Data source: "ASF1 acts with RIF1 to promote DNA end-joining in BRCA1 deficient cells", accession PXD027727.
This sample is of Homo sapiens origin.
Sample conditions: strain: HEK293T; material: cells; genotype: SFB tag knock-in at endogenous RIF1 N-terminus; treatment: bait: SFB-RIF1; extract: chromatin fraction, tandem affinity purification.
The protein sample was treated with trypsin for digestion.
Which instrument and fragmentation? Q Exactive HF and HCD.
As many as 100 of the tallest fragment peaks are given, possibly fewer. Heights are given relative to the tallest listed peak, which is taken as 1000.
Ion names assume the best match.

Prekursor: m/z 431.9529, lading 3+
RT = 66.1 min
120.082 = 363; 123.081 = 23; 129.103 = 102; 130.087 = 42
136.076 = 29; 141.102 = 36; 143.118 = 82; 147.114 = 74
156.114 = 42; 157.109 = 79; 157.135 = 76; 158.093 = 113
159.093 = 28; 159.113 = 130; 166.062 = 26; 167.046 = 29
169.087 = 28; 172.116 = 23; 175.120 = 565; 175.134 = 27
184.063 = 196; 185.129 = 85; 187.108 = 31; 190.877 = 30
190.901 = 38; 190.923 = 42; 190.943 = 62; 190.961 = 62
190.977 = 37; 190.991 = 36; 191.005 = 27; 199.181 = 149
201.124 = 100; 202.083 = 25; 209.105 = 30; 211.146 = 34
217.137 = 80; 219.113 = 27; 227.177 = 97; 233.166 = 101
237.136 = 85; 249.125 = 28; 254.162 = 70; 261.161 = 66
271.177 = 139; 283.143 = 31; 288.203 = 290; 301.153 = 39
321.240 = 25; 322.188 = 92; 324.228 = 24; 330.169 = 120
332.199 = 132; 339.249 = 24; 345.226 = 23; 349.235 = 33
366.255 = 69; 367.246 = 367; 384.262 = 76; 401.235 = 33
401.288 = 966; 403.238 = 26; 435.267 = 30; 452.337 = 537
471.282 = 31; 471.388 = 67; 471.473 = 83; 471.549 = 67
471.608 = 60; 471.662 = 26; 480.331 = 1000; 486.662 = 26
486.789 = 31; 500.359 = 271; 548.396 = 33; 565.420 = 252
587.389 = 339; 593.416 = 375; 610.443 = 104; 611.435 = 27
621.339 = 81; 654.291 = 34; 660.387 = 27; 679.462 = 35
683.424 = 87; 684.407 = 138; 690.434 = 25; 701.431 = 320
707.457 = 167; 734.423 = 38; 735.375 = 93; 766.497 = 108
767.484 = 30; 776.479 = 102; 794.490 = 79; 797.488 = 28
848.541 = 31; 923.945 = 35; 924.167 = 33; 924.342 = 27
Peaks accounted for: 480.331 (b4) | 401.288 (y3) | 175.120 (y1) | 452.337 (a4) | 593.416 (b5) | 367.246 (b3) | 587.389 (y5) | 701.431 (y6) | 288.203 (y2) | 500.359 (y4) | 565.420 (a5) | 707.457 (b6) | 199.181 (internal-LL-CO) | 271.177 (y2-NH3) | 684.407 (y6-NH3) | 159.113 (internal-SV-CO) | 158.093 (y1-NH3) | 766.497 (a7) | 776.479 (b7-H2O) | 227.177 (internal-LL) | 683.424 (y6-H2O) | 237.136 (b2-NH3) | 794.490 (b7) | 157.109 (y1-H2O) | 384.262 (y3-NH3) | 254.162 (b2) | 301.153 (internal-NSV) | 679.462 (a6) | 211.146 (internal-PL) | 349.235 (b3-H2O) | 283.143 (internal-NSV-H2O) | 187.108 (internal-SV) | 797.488 (y7-NH3) | 202.083 (internal-NS) | 690.434 (b6-NH3) | 324.228 (internal-PLL) | 339.249 (a3) | 345.226 (b6-H2O^2)
Sequence: RPLLLNSVLLR
Assignment confidence: 99%
Mods: none; Elemental formula: C59H108N18O14; Calculated mass: 1292.8292 Da; Precursor error: +5.9 ppm; Explained intensity: 67%; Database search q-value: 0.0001; Source protein: Pre-mRNA-splicing factor SYF1 (XAB2, Q9HCS7); Order not fixed by the main ion series: R1-P2